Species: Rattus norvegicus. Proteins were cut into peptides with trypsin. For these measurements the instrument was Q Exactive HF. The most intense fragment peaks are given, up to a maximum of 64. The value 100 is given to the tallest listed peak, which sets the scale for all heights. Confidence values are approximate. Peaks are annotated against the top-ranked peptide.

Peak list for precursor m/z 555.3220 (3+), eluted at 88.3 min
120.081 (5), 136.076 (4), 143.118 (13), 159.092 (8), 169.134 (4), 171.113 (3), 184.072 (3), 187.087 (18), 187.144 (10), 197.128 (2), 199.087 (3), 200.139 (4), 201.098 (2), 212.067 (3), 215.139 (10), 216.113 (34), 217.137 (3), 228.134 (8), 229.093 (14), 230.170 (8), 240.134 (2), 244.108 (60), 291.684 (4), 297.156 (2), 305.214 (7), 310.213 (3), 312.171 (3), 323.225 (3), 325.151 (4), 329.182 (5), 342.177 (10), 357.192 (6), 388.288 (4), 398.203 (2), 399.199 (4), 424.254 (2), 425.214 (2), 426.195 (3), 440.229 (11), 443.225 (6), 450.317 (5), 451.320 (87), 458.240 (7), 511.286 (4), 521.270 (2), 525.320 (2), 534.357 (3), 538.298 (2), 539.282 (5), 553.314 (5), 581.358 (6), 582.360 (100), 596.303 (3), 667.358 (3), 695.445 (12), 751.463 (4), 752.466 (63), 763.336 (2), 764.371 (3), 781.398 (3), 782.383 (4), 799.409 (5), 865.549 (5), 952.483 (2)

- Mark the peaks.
  451.320 y1 +K[TMTpro], 582.360 y2 +M, 291.684 y2++, 695.445 y3 +I, 752.466 y4 +G, 865.549 y5 +I, 244.108 b2 +GW, 357.192 b3 +L, 458.240 b4 +T, 799.409 b7 +INN, 440.229 b4-H2O, 553.314 b5-H2O, 667.358 b6-H2O, 781.398 b7-H2O, 782.383 b7-NH3, 952.483 b9-NH3, 216.113 a2, 143.118 internal-IG-CO, 171.113 internal-IG, 187.144 internal-LT-CO, 197.128 internal-LT-H2O, 200.139 internal-IN-CO, 201.098 internal-NN-CO, 215.139 internal-LT, 228.134 internal-IN, 229.093 internal-NN, 329.182 internal-TIN, 342.177 internal-INN, 399.199 internal-NNIG, 443.225 internal-TINN, 159.092 immonium W, 305.214 intact tag

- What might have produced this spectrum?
  GWLTINNIGIMK[TMTpro]
Confidence in the match: 0.99
Other candidates: none

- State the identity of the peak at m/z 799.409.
  The identity of the m/z 799.409 peak is b7: the first 7 residues (GWLTINN), charge 1+.

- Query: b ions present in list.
  b2, b3, b4 and b7.

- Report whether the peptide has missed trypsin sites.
  Missed cleavages: none.